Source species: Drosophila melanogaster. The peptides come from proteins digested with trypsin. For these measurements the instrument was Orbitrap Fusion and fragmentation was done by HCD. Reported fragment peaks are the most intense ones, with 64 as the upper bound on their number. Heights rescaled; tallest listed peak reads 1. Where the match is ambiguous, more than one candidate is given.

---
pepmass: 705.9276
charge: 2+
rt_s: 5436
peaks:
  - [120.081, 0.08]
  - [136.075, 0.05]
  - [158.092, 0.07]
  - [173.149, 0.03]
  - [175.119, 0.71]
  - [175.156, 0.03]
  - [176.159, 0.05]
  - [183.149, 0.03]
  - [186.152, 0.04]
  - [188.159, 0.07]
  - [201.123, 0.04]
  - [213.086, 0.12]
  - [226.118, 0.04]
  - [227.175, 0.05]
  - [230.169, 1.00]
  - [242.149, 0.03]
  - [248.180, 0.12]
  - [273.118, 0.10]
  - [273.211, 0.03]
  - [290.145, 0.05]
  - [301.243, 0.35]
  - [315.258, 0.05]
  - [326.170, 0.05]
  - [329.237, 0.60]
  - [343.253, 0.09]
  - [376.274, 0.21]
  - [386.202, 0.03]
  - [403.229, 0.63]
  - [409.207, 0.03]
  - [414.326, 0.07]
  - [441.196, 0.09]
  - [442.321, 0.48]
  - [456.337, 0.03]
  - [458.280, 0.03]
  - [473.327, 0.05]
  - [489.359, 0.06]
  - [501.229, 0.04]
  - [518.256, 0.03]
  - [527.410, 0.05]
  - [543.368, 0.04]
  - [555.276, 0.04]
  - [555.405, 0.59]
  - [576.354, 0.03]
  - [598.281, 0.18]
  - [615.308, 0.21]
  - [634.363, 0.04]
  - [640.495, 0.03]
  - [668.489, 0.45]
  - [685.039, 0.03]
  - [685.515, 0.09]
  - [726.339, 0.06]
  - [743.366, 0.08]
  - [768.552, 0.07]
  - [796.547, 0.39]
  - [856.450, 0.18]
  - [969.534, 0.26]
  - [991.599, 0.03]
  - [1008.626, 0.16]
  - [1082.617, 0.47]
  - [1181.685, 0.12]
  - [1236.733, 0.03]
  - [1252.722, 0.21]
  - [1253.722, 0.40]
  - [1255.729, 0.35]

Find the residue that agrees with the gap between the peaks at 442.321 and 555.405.
The distance between the peaks is 113.084, which fits the residue mass of leucine or isoleucine (L/I), 113.084.

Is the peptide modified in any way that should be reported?
Yes. Modification(s): a TMT 6/10/11-plex tag on the N-terminus.

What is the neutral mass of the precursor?
1409.841 Da, calculated as (m/z − 1.00728) × 2.

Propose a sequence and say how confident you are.
(+229.16)-VILLQPDIDR
Conf.: 99%

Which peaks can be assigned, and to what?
{"whole tag": 230.169, "y1": 175.119, "y3": 403.229, "b1": 329.237, "b3": 555.405, "b2": 442.321, "y9": 1082.617, "b4": 668.489, "b5": 796.547, "a1": 301.243, "y8": 969.534, "y5": 615.308, "y7": 856.450, "y5-NH3": 598.281, "b7": 1008.626, "internal PD": 213.086, "y2-NH3": 273.118, "internal PDID": 441.196, "y6": 743.366, "a5": 768.552, "y1-NH3": 158.092, "a2": 414.326, "y6-NH3": 726.339, "a3": 527.410, "internal IL": 227.175, "y2": 290.145, "internal PDI": 326.170, "y4-NH3": 501.229, "internal QP": 226.118, "y3-NH3": 386.202, "b9": 1236.733, "a4": 640.495, "internal LQ": 242.149, "b7-NH3": 991.599, "y4": 518.256}

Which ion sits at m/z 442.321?
At m/z 442.321: b2, corresponding to the first 2 residues (VI), charge 1+.

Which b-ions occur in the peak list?
b1, b2, b3, b4, b5, b7 and b9.

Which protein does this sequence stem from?
Exocyst complex component 7 (Exo70, Q9VSJ8), residues 388 to 397 (shared; other genes: 1).

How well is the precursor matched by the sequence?
Computed m/z 705.9295, giving -2.7 ppm error.